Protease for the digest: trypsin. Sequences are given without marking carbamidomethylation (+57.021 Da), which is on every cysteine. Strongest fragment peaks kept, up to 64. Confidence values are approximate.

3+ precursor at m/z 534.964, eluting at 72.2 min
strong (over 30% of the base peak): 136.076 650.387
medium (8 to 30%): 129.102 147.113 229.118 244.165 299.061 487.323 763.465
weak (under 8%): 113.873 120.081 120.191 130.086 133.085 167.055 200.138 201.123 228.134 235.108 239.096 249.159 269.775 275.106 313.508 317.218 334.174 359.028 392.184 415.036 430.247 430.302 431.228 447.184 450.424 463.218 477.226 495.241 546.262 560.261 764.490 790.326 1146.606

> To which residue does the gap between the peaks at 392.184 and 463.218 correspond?
Observed 71.034, residue mass 71.037, matched to alanine (A).

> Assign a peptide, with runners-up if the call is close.
1. VEYALTYIYGIGLK (99%)

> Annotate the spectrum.
129.102 [y1-H2O], 130.086 [y1-NH3], 136.076 [imm(Y)], 147.113 [y1], 201.123 [a2], 228.134 [internal-GIG], 229.118 [b2], 235.108 [internal-YA], 244.165 [y5²⁺], 317.218 [y3], 334.174 [internal-IYG], 392.184 [b3], 430.302 [y4], 463.218 [b4], 477.226 [internal-EYAL], 487.323 [y5], 650.387 [y6], 763.465 [y7]

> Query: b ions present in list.
b2, b3 and b4.

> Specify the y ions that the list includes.
y1, y3, y4, y5, y6 and y7.

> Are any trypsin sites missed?
The peptide contains none.

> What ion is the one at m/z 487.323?
m/z 487.323 is labelled y5, which refers to the last 5 residues (GIGLK), charge 1+.